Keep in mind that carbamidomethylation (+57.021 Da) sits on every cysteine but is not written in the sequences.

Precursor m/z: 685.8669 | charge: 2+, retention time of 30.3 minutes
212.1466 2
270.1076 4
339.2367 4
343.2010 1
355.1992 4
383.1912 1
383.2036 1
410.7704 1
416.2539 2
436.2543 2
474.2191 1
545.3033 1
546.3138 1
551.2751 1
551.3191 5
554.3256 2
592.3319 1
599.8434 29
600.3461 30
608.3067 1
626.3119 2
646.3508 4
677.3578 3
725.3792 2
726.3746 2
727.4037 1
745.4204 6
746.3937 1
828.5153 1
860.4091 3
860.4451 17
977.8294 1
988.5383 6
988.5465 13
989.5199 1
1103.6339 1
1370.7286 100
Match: GDPLKDVTELQR [very strong]
Mass error: -0.7 ppm
Backbone bonds with an ion: 7 of 11
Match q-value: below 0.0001
Taxon: Caulobacter vibrioides
Neutral mass: 1369.719 Da
Assignments:
b3 270.1076
internal PLK 339.2367
a4 355.1992
b4 383.1912
y4 545.3033
y9^2+ 551.3191
y10^2+ 599.8434
y10^2+ isotope 600.3461
b6-H2O 608.3067
b6 626.3119
y5 646.3508
precursor-NH3^2+ 677.3578
b7 725.3792
y6-H2O 727.4037
y6 745.4204
y7 860.4451
y8 988.5383
precursor 1370.7286

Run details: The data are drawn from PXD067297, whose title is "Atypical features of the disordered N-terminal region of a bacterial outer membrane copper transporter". Species of origin: Caulobacter vibrioides NA1000. Experimental condition: strain: NA1000; medium: PYE. Enzymatic digestion was performed using trypsin. Recorded on timsTOF Pro.